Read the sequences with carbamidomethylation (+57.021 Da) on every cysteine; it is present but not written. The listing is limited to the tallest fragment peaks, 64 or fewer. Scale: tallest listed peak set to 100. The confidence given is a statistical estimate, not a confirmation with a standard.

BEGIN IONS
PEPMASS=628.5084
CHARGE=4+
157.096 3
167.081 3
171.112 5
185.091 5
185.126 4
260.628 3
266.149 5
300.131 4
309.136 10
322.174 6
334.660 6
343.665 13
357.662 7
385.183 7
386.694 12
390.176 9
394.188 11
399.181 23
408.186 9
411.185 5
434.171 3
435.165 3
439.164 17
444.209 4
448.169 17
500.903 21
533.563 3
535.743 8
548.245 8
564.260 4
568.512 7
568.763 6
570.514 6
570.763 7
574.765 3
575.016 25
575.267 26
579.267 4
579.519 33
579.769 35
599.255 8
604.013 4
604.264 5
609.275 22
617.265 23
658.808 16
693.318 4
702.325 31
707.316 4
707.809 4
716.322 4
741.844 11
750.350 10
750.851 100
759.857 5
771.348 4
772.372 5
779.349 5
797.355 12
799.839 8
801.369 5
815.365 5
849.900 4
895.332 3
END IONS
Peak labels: 185.126 [y(1)]; 322.174 [y(4)(2+)]; 386.694 [y(5)(2+)]; 444.209 [y(6)(2+)]; 799.839 [y(12)(2+)]; 533.563 [y(12)(3+)]; 411.185 [b(3)]; 548.245 [b(4)]; 535.743 [y(8)-98(2+)]; 609.275 [y(9)-98(2+)]; 658.808 [y(10)-98(2+)]; 702.325 [y(11)-98(2+)]; 750.851 [y(12)-98(2+)]; 801.369 [y(13)-98(2+)]; 849.900 [y(14)-98(2+)]; 617.265 [b(5)-98]; 309.136 [b(5)-98(2+)]; 357.662 [b(6)-98(2+)]; 815.365 [b(7)-98]; 895.332 [b(7)-18]; 408.186 [b(7)-98(2+)]; 448.169 [b(7)-18(2+)]; 604.013 [prec-98(4+)]; 157.096 [int. PS-28]; 167.081 [int. PS-18]; 185.091 [int. PS]; 604.264 [prec-98(4+) iso1]
Top candidate: ER(+10.01)DHS(+79.97)PTPSVFNS(+79.97)DEER(+10.01)YR(+10.01)
Match probability: 98%
Also possible: n/a
Modified residues: a heavy SILAC label on R2, phosphorylation on S5, phosphorylation on S13, a heavy SILAC label on R17 and a heavy SILAC label on R19; Molecular formula: C79[13C]18H147N19[15N]12O42P2; Precursor mass error: +0.1 ppm; Intensity explained: 48%; Protein's organism: Homo sapiens; Precursor neutral mass: 2510.004 Da; Residues whose order the peaks leave open: E1-D3, S5-T7, P8-S13, E16-Y18

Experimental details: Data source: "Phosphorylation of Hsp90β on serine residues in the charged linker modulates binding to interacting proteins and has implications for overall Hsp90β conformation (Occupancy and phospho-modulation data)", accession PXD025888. Material from Homo sapiens was analysed. Source instrument: Orbitrap Fusion.